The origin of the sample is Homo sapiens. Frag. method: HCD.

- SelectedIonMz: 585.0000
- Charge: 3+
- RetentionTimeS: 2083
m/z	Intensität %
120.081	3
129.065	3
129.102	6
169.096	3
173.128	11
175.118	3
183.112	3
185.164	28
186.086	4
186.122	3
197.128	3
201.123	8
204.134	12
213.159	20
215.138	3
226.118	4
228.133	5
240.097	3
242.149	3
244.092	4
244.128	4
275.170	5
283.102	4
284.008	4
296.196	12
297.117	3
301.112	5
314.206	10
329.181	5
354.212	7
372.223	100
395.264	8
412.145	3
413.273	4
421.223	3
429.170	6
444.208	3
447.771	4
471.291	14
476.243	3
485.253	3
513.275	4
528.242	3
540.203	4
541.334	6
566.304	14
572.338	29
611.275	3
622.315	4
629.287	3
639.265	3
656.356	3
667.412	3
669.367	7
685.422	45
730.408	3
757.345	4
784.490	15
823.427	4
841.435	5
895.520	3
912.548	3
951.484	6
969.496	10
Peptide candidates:
- IVTVQDGQQVLTVPAGK | 99%
Monoisotopic mass: 1751.9781 Da
Precursor error: +0.0 ppm
Bonds covered: 13 of 16
Residues whose order the peaks leave open: I1-V2, G7-Q8, G16-K17
Fragment matches: 129.065 is int(AG), 129.102 is y1-H2O, 169.096 is int(PA), 173.128 is int(VT-CO), 183.112 is int(VT-H2O), 185.164 is a2, 186.086 is int(GQ), 186.122 is y2-H2O, 197.128 is int(VP), 201.123 is int(VT), 204.134 is y2, 213.159 is b2, 215.138 is int(LT), 226.118 is int(PAG), 228.133 is int(VQ), 244.092 is int(QD), 275.170 is y3, 296.196 is b3-H2O, 301.112 is int(QDG), 314.206 is b3, 329.181 is int(TVQ), 354.212 is y4-H2O, 372.223 is y4, 395.264 is b4-H2O, 413.273 is b4, 429.170 is int(QDGQ), 444.208 is int(TVQD), 447.771 is y9-H2O(2+), 471.291 is y5, 541.334 is b5, 572.338 is y6, 656.356 is b6, 667.412 is y7-H2O, 685.422 is y7, 784.490 is y8, 823.427 is b8-H2O, 841.435 is b8, 895.520 is y9-NH3, 912.548 is y9, 951.484 is b9-H2O, 969.496 is b9